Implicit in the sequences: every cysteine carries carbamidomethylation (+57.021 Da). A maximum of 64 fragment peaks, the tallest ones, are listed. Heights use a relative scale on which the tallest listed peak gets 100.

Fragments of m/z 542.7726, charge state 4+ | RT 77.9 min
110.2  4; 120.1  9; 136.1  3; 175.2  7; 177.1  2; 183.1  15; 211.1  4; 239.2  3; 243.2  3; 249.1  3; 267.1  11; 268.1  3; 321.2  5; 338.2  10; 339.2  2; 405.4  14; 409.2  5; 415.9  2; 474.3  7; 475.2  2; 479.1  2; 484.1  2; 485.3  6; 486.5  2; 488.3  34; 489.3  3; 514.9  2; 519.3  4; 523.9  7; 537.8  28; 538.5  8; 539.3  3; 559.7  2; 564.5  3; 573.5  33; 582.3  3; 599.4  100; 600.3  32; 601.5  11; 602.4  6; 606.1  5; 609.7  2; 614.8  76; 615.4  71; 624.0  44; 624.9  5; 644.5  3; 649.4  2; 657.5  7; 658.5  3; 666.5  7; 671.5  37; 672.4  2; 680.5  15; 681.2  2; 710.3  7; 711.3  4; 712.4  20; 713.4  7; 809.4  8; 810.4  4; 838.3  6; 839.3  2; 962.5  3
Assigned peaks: 599.4 -> y5; 614.8 -> b11-18(2+); 624.0 -> b11(2+); 671.5 -> b12-18(2+); 488.3 -> b8(2+); 573.5 -> b10(2+); 600.3 -> y5 13C; 537.8 -> b9(2+); 712.4 -> y6; 680.5 -> b12(2+); 405.4 -> y7(2+); 267.1 -> b2; 338.2 -> y2 or b3; 120.1 -> imm F; 809.4 -> y7; 538.5 -> p-18(4+); 710.3 -> b6; 175.2 -> y1; 713.4 -> y6 13C; 838.3 -> b7; 485.3 -> y3; 409.2 -> b4; 711.3 -> b6 13C; 582.3 -> y5-17; 243.2 -> y3(2+); 249.1 -> b2-18; 136.1 -> imm Y; 239.2 -> a2; 486.5 -> y3 13C; 839.3 -> b7 13C
Peptide: HEAAWDQHVATLPIGGFYR (99%)
Modifications: none
Monoisotopic mass: 2167.0599 Da
Share of listed intensity explained: 72%
Bonds covered: 13 of 18
Precursor neutral mass: 2167.061 Da
Stretches of unproven order: H1-E2, W5-D6, F17-Y18

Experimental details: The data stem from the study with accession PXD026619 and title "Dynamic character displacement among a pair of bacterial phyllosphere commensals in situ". Organisms in this study: Rhizobium sp. Leaf68 and Sphingomonas sp. Leaf257. Protease: trypsin. The measurements used Orbitrap Fusion as the mass spectrometer and HCD for fragmentation. MS2 resolution: low (0.5 m/z tolerance).